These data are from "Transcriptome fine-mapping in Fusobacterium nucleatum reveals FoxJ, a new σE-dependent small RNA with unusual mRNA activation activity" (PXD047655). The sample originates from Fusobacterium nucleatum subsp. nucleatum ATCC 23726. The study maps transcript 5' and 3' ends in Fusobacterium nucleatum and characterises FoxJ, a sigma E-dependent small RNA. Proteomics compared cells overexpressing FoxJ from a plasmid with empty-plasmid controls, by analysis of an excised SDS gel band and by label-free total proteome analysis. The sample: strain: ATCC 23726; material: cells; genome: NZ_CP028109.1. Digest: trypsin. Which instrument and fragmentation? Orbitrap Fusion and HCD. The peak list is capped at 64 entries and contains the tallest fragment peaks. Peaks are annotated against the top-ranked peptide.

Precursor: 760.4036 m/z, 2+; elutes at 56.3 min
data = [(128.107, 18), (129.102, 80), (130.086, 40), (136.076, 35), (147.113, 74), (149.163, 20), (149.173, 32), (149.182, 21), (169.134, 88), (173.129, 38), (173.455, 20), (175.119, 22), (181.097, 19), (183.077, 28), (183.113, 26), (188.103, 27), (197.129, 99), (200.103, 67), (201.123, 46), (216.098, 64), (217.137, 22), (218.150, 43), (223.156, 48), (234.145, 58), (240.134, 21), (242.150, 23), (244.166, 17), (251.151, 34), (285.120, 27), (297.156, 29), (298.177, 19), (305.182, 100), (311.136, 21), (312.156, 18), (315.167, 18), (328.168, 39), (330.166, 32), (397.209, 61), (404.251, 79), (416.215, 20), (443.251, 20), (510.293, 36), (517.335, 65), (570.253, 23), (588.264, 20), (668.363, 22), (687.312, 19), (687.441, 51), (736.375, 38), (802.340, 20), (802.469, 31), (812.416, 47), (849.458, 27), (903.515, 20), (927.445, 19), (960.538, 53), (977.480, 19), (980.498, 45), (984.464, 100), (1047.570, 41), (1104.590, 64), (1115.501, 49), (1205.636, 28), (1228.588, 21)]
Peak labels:
147.113,y1
218.150,y2
305.182,y3
404.251,y4
517.335,y5
687.441,y7
802.469,y8
903.515,y9
960.538,y10
1047.570,y11
1104.590,y12
1205.636,y13
201.123,b2
315.167,b3
416.215,b4
129.102,y1-H2O
130.086,y1-NH3
443.251,y9-H2O++
183.113,b2-H2O
297.156,b3-H2O
173.129,a2
Peptide call: VTNTGSGTN[+0.9840]GIIVSAK, probability 99%
Modifications: deamidation on N9
Theoretical neutral mass: 1518.7890 Da
Precursor mass error: +2.4 ppm
Explained intensity: 39%
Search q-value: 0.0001
Source protein: Outer membrane autotransporter barrel domain protein (HMPREF0397_0489, D5RBA4)
Protein positions: 1570-1585
Organism: Fusobacterium nucleatum
Neutral mass: 1518.793 Da
Stretches of unproven order: V1-T2, G10-I11